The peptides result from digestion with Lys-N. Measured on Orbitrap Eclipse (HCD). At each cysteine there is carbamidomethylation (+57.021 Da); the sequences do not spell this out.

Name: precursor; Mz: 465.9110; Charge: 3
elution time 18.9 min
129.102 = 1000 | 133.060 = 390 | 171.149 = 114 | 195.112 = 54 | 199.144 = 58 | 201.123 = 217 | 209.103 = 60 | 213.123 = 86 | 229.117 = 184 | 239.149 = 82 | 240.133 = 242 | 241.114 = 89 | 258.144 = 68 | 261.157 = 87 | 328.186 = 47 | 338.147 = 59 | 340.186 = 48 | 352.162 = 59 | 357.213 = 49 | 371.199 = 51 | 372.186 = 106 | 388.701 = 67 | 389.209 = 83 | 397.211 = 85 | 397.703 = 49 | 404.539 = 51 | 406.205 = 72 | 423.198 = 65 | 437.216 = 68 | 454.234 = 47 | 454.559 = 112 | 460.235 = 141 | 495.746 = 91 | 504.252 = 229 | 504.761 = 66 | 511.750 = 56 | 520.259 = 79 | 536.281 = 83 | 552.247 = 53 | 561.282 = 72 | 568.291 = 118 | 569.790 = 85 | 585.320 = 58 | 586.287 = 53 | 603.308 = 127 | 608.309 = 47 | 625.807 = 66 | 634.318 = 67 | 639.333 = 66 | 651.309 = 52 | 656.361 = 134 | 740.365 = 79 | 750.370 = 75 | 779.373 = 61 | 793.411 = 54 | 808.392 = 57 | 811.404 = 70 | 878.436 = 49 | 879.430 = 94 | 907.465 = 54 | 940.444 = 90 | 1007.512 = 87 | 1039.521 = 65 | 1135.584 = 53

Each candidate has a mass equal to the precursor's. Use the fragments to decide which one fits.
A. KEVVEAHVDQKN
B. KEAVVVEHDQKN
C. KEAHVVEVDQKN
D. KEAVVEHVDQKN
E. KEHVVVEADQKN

Result: A, KEVVEAHVDQKN.

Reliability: 0.99
Fragment annotation: y1 (133.060), VV-CO internal (171.149), y3 2+ (195.112), VV internal (199.144), EV-CO internal (201.123), AH internal (209.103), EV internal (229.117), b2-H2O (240.133), b2-NH3 (241.114), b2 (258.144), y2 (261.157), EVV internal (328.186), EAH internal (338.147), b3-NH3 (340.186), HVD internal (352.162), b3 (357.213), y3-NH3 (372.186), b7-NH3 2+ (388.701), y3 (389.209), b7 2+ (397.211), y7 2+ (406.205), AHVD internal (423.198), VEAH internal (437.216), p-NH3 3+ (460.235), b9-NH3 2+ (495.746), b9 2+ (504.252), y9-NH3 2+ (511.750), y9 2+ (520.259), y10-NH3 2+ (561.282), b10 2+ (568.291), y10 2+ (569.790), b5 (585.320), y5-NH3 (586.287), y5 (603.308), y11-NH3 2+ (625.807), y11 2+ (634.318), b6-NH3 (639.333), b6 (656.361), y6 (740.365), b7 (793.411), y7 (811.404), y8 (940.444), b9 (1007.512), y9 (1039.521), b10 (1135.584)